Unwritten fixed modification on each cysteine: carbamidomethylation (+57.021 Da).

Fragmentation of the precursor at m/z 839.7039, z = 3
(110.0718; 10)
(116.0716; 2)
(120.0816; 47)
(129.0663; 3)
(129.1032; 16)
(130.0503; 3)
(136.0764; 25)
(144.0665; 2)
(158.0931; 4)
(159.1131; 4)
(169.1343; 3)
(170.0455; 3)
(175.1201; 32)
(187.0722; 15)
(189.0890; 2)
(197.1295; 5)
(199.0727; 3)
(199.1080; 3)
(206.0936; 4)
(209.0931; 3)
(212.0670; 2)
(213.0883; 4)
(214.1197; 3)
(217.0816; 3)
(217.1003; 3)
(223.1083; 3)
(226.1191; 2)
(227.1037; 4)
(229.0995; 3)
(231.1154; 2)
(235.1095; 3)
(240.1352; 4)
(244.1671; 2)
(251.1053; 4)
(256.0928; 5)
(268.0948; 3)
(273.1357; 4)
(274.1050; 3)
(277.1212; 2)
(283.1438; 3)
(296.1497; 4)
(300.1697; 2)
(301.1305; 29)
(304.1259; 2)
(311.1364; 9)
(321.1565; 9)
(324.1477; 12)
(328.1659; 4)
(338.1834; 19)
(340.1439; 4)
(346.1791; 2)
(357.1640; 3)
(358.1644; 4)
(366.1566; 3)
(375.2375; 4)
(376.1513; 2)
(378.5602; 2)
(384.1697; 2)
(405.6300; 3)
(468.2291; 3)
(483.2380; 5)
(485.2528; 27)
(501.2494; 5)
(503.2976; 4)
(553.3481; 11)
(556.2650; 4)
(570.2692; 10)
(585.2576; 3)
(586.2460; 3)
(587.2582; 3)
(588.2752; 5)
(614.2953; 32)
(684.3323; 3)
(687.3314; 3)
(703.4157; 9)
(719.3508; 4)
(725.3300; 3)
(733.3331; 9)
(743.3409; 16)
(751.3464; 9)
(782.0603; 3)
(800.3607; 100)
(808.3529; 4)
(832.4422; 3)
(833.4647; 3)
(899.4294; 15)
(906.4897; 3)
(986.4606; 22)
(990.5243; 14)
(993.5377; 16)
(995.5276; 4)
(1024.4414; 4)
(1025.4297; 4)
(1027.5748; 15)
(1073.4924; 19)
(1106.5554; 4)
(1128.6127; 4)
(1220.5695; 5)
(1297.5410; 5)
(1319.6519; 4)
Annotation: y1+ (175.1201), y2+ (338.1834), y3+ (485.2528), y4+ (614.2953), y5+ (743.3409), y6+ (800.3607), y7+ (899.4294), y8+ (986.4606), y9+ (1073.4924), y10+ (1220.5695), b2+ (301.1305), b4+ (501.2494), b5+ (588.2752), b6+ (751.3464), b9+ (1024.4414), b12+ (1297.5410), y1-NH3+ (158.0931), y2-NH3+ (321.1565), y3-NH3+ (468.2291), y5-H2O+ (725.3300), b3-H2O+ (384.1697), b4-H2O+ (483.2380), b5-H2O+ (570.2692), b6-H2O+ (733.3331), a2+ (273.1357), int(GE) (187.0722), int(TD-CO) (189.0890), int(TD-H2O) (199.0727), int(TD) (217.0816), int(FS-H2O) (217.1003), int(SY-CO) (223.1083), int(FS) (235.1095), int(SY) (251.1053), int(GTD-H2O) (256.0928), int(GTD) (274.1050), int(EF) (277.1212), immonium H (110.0718), immonium F (120.0816), immonium Y (136.0764)
Putative peptide: HYTVSYGTDSGEFSSVGEEFYR (0.99)
PTMs: none; Calculated monoisotopic mass: 2516.0768 Da; Error: +5.2 ppm; Explained intensity: 66%; Cleavages seen: 15 of 21; Protein match: Spartin (SPART, Q8N0X7); Residues: 182-203; Residues whose order the peaks leave open: H1-Y2, T3-V4, G7-D9, S10-E12

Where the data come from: Material from Homo sapiens was analysed. Peptides were fragmented with HCD.